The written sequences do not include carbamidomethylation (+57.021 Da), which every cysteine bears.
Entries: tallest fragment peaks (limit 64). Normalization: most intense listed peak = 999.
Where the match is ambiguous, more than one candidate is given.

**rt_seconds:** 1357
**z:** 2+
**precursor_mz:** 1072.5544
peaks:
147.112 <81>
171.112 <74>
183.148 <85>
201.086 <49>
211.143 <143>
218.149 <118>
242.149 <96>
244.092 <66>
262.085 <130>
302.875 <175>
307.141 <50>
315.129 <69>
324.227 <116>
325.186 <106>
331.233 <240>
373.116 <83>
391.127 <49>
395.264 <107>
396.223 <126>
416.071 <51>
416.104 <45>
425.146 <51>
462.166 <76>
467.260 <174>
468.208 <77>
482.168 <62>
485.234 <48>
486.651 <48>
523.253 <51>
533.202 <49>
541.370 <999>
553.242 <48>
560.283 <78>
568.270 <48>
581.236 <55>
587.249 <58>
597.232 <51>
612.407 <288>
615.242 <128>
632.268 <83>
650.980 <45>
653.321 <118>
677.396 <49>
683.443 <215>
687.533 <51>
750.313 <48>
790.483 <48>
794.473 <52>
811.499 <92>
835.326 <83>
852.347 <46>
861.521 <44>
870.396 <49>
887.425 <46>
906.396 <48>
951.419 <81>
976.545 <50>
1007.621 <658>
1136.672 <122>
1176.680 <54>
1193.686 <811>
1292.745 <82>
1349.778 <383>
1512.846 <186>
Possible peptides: {"VAAENM(+15.99)YGVGEPVQAAPIIAK": "high"}
Modified residues: oxidation on M6
Matched intensity: 83%
Protein: Titin (Ttn, A2ASS6)
Neutral mass: 2143.094 Da
Order taken from the database: V1-A2, E4-N5, P12-V13, P17-I18
Fragment matches:
  541.370 y5
  1193.686 y12
  1007.621 y10
  1349.778 y14
  612.407 y6
  331.233 y3
  683.443 y7
  1512.846 y15
  467.260 int PVQAA
  211.143 int PI
  262.085 int NM(+15.99)
  615.242 b6-NH3
  396.223 int PVQA
  1136.672 y11
  218.149 y2
  324.227 int PII
  395.264 int APII
  325.186 int PVQ
  242.149 b3
  811.499 y8
  183.148 int PI-CO
  373.116 int ENM(+15.99)-H2O
  835.326 b8-NH3
  632.268 b6
  1292.745 y13
  147.112 y1
  951.419 b9
  468.208 b5-NH3
  462.166 int AENM(+15.99)
  171.112 b2
  315.129 int AEN
  244.092 int EN
  482.168 int NM(+15.99)YG
  794.473 y8-NH3
  425.146 int NM(+15.99)Y
  391.127 int ENM(+15.99)
  201.086 int AE
  568.270 b6-CH4SO
  485.234 b5
  887.425 b9-CH4SO
  852.347 b8

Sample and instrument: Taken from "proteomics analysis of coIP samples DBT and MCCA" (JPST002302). In terms of species, the sample is from Mus musculus. Protease used: trypsin. Recorded with HCD fragmentation (instrument: Q Exactive).